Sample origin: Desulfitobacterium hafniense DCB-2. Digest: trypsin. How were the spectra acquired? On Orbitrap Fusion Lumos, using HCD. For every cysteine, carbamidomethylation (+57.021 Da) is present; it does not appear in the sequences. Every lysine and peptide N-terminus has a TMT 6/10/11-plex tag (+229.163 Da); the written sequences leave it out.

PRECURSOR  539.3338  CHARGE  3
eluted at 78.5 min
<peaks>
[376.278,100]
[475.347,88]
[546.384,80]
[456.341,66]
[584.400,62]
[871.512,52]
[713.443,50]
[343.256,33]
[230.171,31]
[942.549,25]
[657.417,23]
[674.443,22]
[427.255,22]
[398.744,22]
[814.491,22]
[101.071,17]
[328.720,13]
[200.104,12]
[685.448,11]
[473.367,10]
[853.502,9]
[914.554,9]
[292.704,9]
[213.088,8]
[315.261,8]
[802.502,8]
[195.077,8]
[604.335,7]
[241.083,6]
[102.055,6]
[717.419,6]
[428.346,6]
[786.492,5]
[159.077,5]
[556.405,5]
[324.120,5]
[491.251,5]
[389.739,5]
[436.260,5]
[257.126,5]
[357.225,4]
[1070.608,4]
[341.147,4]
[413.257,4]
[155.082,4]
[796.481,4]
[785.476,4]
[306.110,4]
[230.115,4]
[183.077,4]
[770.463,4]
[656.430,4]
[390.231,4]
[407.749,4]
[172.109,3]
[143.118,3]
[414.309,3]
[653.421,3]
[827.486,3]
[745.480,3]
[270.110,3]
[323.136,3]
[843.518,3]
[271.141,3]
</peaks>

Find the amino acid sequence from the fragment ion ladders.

The precursor sits at m/z 539.3338 with charge 3+, so the neutral mass is 1614.980 Da.

y series (read from the C-terminus; start 19.018, water plus a proton):
y1 376.278: +357.260 = K(+229.16)
y2 475.347: +99.069 = V
y3 546.384: +71.037 = A
y4 674.443: +128.059 = Q
y5 745.480: +71.037 = A
y6 802.502: +57.022 = G
Step from the last y ion to MH+: 813.48 = a gap, not read here

b ladder as read from the N-terminus, with a proton (1.007) as the base:
b1 343.256: +342.249 = L/I with the terminal +229.16
b2 456.341: +113.085 = L/I
b3 584.400: +128.059 = Q
b4 713.443: +129.043 = E
b5 814.491: +101.048 = T
b6 871.512: +57.021 = G
b7 942.549: +71.037 = A
b8 1070.608: +128.059 = Q
The whole peptide (MH+ - H2O) lies 527.37 above the last b ion, matching a gap, not read here

LIQETGAQAVK, calculated mass 1614.971 Da, is the peptide that was matched. Caveat: nothing in these steps tells L from I.

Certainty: high, 99%
Assignments: {"376.28": "y1", "475.35": "y2", "546.38": "y3", "456.34": "b2", "584.40": "b3", "871.51": "b6", "713.44": "b4", "343.26": "b1", "230.17": "whole tag", "942.55": "b7", "657.42": "y4-NH3", "674.44": "y4", "814.49": "b5", "101.07": "immonium Q", "200.10": "internal AQ", "685.45": "a4", "853.50": "b6-H2O", "914.55": "a7", "315.26": "a1", "802.50": "y6", "102.06": "immonium E", "428.35": "a2", "786.49": "a5", "159.08": "internal TG", "556.41": "a3", "257.13": "internal GAQ", "1070.61": "b8", "796.48": "b5-H2O", "785.48": "y6-NH3", "230.12": "internal TGA", "656.43": "y4-H2O", "172.11": "internal AQ-CO", "745.48": "y5", "843.52": "a6", "271.14": "internal AQA"}